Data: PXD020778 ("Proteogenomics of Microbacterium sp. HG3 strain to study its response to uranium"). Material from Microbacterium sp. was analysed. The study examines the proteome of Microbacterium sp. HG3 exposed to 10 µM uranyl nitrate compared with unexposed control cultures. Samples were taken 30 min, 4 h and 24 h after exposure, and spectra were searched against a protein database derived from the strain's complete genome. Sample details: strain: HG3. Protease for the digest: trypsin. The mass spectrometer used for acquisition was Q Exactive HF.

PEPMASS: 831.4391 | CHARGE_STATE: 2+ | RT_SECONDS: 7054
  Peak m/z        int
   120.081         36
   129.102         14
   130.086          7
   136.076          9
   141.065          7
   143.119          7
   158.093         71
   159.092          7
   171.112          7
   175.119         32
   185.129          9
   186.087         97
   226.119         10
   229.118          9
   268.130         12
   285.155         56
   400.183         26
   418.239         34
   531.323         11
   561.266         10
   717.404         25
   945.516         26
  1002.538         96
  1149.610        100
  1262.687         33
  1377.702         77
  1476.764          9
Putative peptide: NAVDLFGDIWIGSVR (0.99)
Calculated monoisotopic mass: 1660.8573 Da
Matched intensity: 92%
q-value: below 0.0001
From protein: GntR family transcriptional regulator (NMQ05_03385, A0ACD4B805)
Measured neutral mass: 1660.864 Da
Order taken from the database: N1-A2, D8-I9, G12-V14
Annotated peaks: y1 +R at 175.119, y4 +GSV at 418.239, y5 +I at 531.323, y6 +W at 717.404, y8 +DI at 945.516, y9 +G at 1002.538, y10 +F at 1149.610, y11 +L at 1262.687, y12 +D at 1377.702, y13 +V at 1476.764, b2 +NA at 186.087, b3 +V at 285.155, b4 +D at 400.183, b3-17 at 268.130, a2 at 158.093, int. AV-28 at 143.119, int. AV at 171.112, int. DL at 229.118, F immonium at 120.081, W immonium at 159.092